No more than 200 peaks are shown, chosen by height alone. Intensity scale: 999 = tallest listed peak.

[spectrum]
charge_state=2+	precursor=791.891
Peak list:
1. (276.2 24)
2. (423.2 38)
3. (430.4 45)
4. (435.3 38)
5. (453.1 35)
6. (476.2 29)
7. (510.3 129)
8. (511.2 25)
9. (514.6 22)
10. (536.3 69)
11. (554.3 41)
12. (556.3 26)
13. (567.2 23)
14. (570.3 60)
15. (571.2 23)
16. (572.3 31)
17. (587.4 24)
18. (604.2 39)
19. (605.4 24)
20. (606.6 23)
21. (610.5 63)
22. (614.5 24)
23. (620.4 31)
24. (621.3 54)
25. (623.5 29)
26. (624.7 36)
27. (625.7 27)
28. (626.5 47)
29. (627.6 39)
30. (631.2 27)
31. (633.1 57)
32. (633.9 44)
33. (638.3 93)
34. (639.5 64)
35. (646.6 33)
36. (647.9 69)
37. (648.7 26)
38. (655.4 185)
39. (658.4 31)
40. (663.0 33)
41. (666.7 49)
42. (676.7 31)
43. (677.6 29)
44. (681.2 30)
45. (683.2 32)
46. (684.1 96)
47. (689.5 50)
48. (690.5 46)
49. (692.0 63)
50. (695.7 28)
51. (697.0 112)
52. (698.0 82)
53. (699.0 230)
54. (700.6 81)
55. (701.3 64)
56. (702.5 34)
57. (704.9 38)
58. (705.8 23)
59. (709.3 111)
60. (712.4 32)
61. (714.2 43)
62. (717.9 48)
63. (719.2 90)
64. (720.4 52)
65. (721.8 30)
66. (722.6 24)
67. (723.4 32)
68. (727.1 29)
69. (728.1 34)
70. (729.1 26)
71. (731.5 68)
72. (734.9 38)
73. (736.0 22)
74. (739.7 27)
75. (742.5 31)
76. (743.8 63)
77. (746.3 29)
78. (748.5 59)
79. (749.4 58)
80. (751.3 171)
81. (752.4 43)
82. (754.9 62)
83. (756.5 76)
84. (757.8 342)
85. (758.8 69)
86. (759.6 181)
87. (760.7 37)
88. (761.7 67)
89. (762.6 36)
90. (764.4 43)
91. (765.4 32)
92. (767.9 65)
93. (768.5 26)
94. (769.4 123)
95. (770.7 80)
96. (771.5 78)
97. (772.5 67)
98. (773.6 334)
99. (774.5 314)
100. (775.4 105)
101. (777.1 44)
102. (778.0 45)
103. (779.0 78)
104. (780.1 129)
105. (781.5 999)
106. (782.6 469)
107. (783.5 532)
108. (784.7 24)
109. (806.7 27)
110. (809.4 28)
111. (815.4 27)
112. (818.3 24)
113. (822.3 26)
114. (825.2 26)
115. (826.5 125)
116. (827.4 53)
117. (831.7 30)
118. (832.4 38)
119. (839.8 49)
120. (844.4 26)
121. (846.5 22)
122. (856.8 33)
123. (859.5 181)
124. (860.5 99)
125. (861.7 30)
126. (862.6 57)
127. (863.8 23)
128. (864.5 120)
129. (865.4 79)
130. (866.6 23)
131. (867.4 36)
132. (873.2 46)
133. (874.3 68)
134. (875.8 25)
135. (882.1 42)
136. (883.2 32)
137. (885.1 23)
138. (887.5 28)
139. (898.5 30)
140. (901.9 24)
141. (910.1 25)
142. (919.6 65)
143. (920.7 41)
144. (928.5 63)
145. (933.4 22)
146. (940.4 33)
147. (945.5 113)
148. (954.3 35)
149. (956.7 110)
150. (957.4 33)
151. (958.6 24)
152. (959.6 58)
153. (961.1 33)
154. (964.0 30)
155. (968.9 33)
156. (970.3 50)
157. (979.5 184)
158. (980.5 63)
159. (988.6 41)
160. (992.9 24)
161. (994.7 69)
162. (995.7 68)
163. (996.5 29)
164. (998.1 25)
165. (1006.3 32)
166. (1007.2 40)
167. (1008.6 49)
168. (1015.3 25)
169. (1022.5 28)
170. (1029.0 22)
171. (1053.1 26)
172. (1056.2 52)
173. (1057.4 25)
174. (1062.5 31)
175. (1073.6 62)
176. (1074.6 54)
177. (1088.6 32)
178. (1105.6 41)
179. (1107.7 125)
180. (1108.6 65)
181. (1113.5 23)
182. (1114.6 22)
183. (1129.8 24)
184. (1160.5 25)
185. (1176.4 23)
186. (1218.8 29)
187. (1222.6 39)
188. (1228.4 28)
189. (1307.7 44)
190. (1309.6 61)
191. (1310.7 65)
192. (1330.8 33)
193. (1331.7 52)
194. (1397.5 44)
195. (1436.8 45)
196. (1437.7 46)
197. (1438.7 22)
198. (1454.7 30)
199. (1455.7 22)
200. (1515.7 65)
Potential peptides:
- WSSDKDLLQSFEK: 0.99
Calculated mass: 1581.7675 Da; Bond coverage: 11 of 12; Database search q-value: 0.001; Observed mass: 1581.767 Da; Cleavage: one end was not made by the enzyme
Peak annotations:
276.2	y2
423.2	y3
476.2	b4
510.3	y4
511.2	y4+i
604.2	b5
638.3	y5
655.4	y11^2
699.0	y12^2
719.2	b6
720.4	b6+i
751.3	y6
752.4	y6+i
832.4	b7
864.5	y7
865.4	y7+i
945.5	b8
979.5	y8
980.5	y8+i
1073.6	b9
1107.7	y9
1108.6	y9+i
1160.5	b10
1307.7	b11
1436.8	b12
1437.7	b12+i

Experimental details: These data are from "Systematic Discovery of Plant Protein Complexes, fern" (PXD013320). Sample: Ceratopteris richardii. The sample: run type: fraction series; material: frond extract; extract: native extract, size exclusion chromatography. Digested with trypsin. Measured on Orbitrap Fusion. Expect fragment mass errors of up to 0.5 m/z.